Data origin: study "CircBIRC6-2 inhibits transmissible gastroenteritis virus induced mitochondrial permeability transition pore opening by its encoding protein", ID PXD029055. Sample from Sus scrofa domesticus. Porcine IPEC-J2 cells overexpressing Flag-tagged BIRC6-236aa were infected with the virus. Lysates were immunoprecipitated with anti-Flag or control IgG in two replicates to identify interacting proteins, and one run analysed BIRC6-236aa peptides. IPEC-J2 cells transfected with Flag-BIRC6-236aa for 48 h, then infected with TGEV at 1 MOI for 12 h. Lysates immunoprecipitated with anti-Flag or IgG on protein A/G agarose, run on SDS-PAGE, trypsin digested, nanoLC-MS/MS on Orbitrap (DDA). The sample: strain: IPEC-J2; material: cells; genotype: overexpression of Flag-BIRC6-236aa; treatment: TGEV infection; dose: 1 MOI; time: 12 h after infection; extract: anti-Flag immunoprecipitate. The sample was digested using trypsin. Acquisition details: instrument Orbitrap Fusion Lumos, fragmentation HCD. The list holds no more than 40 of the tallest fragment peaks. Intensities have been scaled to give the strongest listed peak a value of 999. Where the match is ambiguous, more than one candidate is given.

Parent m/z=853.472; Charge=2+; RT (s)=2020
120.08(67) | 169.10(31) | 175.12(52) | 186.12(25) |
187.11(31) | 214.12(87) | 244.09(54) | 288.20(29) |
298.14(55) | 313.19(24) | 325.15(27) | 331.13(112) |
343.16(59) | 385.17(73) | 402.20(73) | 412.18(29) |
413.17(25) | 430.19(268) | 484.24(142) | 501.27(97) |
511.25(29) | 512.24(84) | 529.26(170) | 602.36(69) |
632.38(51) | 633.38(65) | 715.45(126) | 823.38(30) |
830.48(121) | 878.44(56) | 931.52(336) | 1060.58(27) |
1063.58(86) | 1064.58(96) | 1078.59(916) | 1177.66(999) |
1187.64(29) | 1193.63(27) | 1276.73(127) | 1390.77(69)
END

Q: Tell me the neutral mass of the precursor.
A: Mass (neutral) 1704.929 Da, computed as (m/z − 1.00728) × 2.

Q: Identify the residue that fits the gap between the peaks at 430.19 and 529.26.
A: Between the peaks lies a gap of 99.07, matching valine (V), for which the residue mass is 99.07.

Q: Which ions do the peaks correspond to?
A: imm(F) (120.08) | b2-H2O+ (169.10) | y1+ (175.12) | NV-CO internal (186.12) | b2+ (187.11) | NV internal (214.12) | EN internal (244.09) | y2+ (288.20) | b3-H2O+ (298.14) | NVV internal (313.19) | ENV-H2O internal (325.15) | SEN internal (331.13) | ENV internal (343.16) | a4+ (402.20) | b4-H2O+ (412.18) | b4-NH3+ (413.17) | b4+ (430.19) | a5+ (501.27) | b5-H2O+ (511.25) | b5-NH3+ (512.24) | b5+ (529.26) | y5+ (602.36) | y6+ (715.45) | y7+ (830.48) | y8+ (931.52) | y9-H2O+ (1060.58) | y9+ (1078.59) | y10+ (1177.66) | y11+ (1276.73) | y12+ (1390.77)

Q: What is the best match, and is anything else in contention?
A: {"VSENVVFTDINSILR": 0.90}

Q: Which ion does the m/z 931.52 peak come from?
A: m/z 931.52 is y8+: the last 8 residues (TDINSILR), charge 1+.